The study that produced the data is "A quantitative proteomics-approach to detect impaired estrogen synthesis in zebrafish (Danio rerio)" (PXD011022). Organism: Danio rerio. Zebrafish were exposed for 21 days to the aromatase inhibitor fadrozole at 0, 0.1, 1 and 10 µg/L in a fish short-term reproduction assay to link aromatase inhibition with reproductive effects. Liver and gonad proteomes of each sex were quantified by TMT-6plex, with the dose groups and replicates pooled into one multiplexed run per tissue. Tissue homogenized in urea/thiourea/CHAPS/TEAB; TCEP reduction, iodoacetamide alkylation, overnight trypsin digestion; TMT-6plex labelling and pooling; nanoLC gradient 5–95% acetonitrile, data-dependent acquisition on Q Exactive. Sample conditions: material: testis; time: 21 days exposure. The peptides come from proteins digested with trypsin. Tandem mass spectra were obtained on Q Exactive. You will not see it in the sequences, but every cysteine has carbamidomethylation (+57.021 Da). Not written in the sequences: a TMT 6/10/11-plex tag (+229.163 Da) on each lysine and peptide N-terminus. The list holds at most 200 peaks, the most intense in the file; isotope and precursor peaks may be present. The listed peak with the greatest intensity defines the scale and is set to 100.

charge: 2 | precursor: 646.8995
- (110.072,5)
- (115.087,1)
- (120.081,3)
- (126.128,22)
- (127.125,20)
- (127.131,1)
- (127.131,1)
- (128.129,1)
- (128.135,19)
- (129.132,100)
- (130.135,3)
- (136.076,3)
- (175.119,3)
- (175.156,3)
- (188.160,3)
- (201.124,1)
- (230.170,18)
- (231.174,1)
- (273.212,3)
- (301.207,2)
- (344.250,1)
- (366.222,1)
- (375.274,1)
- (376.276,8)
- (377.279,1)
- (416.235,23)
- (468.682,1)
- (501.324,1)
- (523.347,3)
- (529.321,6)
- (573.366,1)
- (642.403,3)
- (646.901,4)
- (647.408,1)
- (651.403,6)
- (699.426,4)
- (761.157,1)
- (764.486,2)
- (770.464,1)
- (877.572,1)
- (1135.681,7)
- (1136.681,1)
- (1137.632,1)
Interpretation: ADIIGAFK (0.99)
Calculated monoisotopic mass: 1291.7906 Da | Error: -4.7 ppm | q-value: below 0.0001 | Source protein: Aromatic-L-amino-acid decarboxylase (ddc, Q7SZR0) | Species: Danio rerio
Labelled peaks:
mz,ion
376.276,y(1)+ +K
523.347,y(2)+ +F
651.403,y(4)+ +GA
764.486,y(5)+ +I
877.572,y(6)+ +I
301.207,b(1)+ +A
416.235,b(2)+ +D
529.321,b(3)+ +I
642.403,b(4)+ +I
699.426,b(5)+ +G
770.464,b(6)+ +A
273.212,a(1)+
501.324,a(3)+
646.901,precursor++
120.081,F immonium
230.170,cleaved tag
126.128,reporter
127.125,reporter
127.131,reporter
127.131,reporter
128.129,reporter
128.135,reporter
129.132,reporter
130.135,reporter
231.174,cleaved tag isotope
377.279,y(1)+ isotope
647.408,precursor++ isotope